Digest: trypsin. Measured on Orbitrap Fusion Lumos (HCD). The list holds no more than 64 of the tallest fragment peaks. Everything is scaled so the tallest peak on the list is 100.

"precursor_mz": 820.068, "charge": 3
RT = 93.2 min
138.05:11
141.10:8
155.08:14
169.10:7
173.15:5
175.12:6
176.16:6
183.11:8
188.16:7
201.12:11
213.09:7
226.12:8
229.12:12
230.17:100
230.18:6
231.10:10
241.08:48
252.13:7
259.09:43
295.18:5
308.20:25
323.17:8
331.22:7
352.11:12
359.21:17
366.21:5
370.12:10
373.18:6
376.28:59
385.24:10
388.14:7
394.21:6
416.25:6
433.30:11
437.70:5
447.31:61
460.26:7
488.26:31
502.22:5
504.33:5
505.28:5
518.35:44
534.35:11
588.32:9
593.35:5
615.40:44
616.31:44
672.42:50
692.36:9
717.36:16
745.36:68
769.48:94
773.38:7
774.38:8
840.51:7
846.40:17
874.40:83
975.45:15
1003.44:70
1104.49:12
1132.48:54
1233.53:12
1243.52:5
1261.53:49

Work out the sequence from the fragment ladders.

Precursor neutral mass is 2457.182 Da (m/z 820.068, charge state 3+).

Stepping through the y ions from the C-terminus, beginning from water plus a proton (19.018):
y1 376.28: +357.26 = K(+229.16)
y2 447.31: +71.03 = A
y3 518.35: +71.04 = A
y4 615.40: +97.05 = P
y5 672.42: +57.02 = G
y6 769.48: +97.06 = P
y7 840.51: +71.03 = A
What is left from the last y ion to MH+: 1617.68 = a gap, left open

The b ladder begins at 1.007 (a proton) and is read from the N-terminus:
b1 359.21: +358.20 = E with the terminal +229.16
b2 488.26: +129.05 = E
b3 616.31: +128.05 = Q
b4 745.36: +129.05 = E
b5 874.40: +129.04 = E
b6 1003.44: +129.04 = E
b7 1132.48: +129.04 = E
b8 1261.53: +129.05 = E

b 1261.53 plus y 840.51 differs from the neutral mass plus two protons by 357.16 = a gap, left open

Reading, N- to C-terminus: [+229.1629]-EEQEEEEE[gap 357.16]APGPAAK[+229.1629] (unresolved stretches are given as masses).

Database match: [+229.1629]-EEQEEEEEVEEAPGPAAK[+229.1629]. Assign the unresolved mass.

VEE accounts for the 357.16 gap (calc. 357.154).
Calculated mass 2457.180 Da; observed 2457.182 Da.

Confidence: almost certain
Ions assigned: 376.28 y1 +K[+229.1629] | 447.31 y2 +A | 518.35 y3 +A | 615.40 y4 +P | 308.20 y4++ | 672.42 y5 +G | 769.48 y6 +P | 385.24 y6++ | 840.51 y7 +A | 359.21 b1 +[+229.1629]-E | 488.26 b2 +E | 616.31 b3 +Q | 745.36 b4 +E | 874.40 b5 +E | 1003.44 b6 +E | 1132.48 b7 +E | 1261.53 b8 +E | 1243.52 b8-H2O | 331.22 a1 | 460.26 a2 | 588.32 a3 | 717.36 a4 | 846.40 a5 | 975.45 a6 | 1104.49 a7 | 1233.53 a8 | 141.10 internal AP-CO | 155.08 internal PG | 169.10 internal AP | 201.12 internal EV-CO | 226.12 internal APG | 229.12 internal EV | 231.10 internal EE-CO | 241.08 internal EE-H2O | 252.13 internal PGP | 259.09 internal EE | 323.17 internal APGP | 370.12 internal EEE-H2O | 388.14 internal EEE | 394.21 internal PGPAA | 230.17 intact tag